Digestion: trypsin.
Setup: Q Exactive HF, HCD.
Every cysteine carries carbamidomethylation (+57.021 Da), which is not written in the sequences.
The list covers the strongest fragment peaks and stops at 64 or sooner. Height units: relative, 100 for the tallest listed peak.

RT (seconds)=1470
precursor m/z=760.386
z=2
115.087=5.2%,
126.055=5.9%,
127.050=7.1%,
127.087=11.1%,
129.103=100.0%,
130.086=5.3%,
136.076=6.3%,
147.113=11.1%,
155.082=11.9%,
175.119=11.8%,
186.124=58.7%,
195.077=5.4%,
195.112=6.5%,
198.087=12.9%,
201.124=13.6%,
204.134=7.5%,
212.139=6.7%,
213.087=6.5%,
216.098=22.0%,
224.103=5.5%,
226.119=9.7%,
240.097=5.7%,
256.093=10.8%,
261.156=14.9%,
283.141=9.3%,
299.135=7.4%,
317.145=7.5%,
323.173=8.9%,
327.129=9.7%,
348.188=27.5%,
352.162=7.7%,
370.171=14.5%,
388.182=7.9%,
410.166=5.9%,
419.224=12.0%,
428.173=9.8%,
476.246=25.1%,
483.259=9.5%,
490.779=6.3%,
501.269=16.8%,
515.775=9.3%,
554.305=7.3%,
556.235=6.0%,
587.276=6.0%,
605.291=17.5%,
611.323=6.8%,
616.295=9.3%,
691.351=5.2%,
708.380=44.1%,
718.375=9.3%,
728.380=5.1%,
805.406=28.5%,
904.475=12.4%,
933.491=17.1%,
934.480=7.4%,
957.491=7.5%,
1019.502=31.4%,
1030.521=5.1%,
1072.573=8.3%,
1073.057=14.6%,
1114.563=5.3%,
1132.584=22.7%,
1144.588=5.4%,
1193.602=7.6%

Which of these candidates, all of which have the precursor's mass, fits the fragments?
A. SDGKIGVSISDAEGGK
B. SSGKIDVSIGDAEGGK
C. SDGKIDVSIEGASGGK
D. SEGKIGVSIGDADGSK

Select C (SDGKIDVSIEGASGGK).

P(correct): 99%
Fragment ions: 129.103 (y1-H2O); 130.086 (y1-NH3); 147.113 (y1); 186.124 (y2-H2O); 198.087 (internal-GAS-H2O); 204.134 (y2); 216.098 (internal-GAS); 261.156 (y3); 348.188 (y4); 370.171 (b4-H2O); 388.182 (b4); 419.224 (y5); 476.246 (y6); 483.259 (b5-H2O); 501.269 (b5); 587.276 (y7-H2O); 605.291 (y7); 616.295 (b6); 718.375 (y8); 805.406 (y9); 904.475 (y10); 1019.502 (y11); 1132.584 (y12)